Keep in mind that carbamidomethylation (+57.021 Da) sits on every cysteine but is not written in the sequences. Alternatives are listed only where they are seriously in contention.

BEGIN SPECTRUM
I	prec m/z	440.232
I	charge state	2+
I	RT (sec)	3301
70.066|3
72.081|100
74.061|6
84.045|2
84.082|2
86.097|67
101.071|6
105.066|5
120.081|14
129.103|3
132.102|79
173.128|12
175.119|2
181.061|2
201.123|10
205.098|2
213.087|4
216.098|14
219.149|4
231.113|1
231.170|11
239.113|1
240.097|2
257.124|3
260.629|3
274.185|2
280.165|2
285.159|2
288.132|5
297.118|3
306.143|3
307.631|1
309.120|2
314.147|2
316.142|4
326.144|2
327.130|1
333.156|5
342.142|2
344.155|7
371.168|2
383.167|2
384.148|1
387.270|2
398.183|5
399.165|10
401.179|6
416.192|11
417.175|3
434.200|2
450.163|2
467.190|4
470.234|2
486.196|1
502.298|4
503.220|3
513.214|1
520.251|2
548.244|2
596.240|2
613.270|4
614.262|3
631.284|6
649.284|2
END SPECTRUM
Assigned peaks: 132.10 is y1 +L; 231.17 is y2 +V; 216.10 is b2 +SQ; 344.16 is b3 +Q; 401.18 is b4 +G; 548.24 is b5 +F; 649.28 is b6 +T; 326.14 is b3-18; 327.13 is b3-17; 383.17 is b4-18; 384.15 is b4-17; 631.28 is b6-18; 520.25 is a5; 173.13 is internal TV-28; 201.12 is internal TV; 205.10 is internal GF; 257.12 is internal QQ; 288.13 is internal GFT-18; 306.14 is internal GFT; 314.15 is internal QQG; 333.16 is internal QGF; 434.20 is internal QGFT; 72.08 is imm(V); 74.06 is imm(T); 84.05 is imm(Q-17); 86.10 is imm(L/I); 101.07 is imm(Q); 120.08 is imm(F)
What it could be:
1) SQQGFTVL (confident)
PTMs: none; Backbone bonds with an ion: 6 of 7; Taxon: Sordaria macrospora; Measured neutral mass: 878.449 Da; Order not fixed by the main ion series: S1-Q2

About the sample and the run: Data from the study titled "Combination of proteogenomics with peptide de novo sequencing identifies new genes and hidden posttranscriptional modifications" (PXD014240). Species: Sordaria macrospora. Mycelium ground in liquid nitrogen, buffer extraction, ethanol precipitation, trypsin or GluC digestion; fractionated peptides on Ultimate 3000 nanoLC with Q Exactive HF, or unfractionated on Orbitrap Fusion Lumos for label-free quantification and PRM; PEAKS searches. Protein cleavage by trypsin.